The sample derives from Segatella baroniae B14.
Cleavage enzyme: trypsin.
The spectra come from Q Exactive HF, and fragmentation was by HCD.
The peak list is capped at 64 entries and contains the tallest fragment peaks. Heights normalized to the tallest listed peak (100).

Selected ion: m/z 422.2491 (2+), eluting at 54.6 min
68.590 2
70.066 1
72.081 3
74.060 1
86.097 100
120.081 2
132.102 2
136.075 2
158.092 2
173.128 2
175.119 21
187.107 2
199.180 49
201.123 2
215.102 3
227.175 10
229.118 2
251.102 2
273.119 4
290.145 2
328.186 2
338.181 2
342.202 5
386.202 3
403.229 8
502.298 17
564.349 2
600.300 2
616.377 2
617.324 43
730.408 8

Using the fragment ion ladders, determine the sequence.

Precursor m/z 422.2491, charge 2+, neutral mass 842.484 Da.

y ions in order from the C-terminus, measured from water plus a proton (19.018):
y1 175.119: +156.101 = R
y2 290.145: +115.026 = D
y3 403.229: +113.084 = L/I
y4 502.298: +99.069 = V
y5 617.324: +115.026 = D
y6 730.408: +113.084 = L/I
Remainder from the last y ion to MH+: 113.08 = L/I

The b ions, taken from the N-terminus, build up from a proton (1.007):
b2 227.175: +226.168 = tentatively L/I + L/I
b3 342.202: +115.027 = D

We match the spectrum to LLDVIDR, calculated mass 842.486 Da. The steps do not tell L from I, so the letters chosen there are not shown by the ladders.

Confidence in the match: 0.99
Ions assigned:
- 86.097: imm(L/I)
- 199.180: a2
- 617.324: y5
- 175.119: y1
- 502.298: y4
- 227.175: b2
- 730.408: y6
- 403.229: y3
- 342.202: b3
- 273.119: y2-NH3
- 72.081: imm(V)
- 215.102: internal DV
- 386.202: y3-NH3
- 187.107: internal DV-CO
- 229.118: internal LD
- 290.145: y2
- 201.123: internal LD-CO
- 328.186: internal LDV
- 600.300: y5-NH3
- 158.092: y1-NH3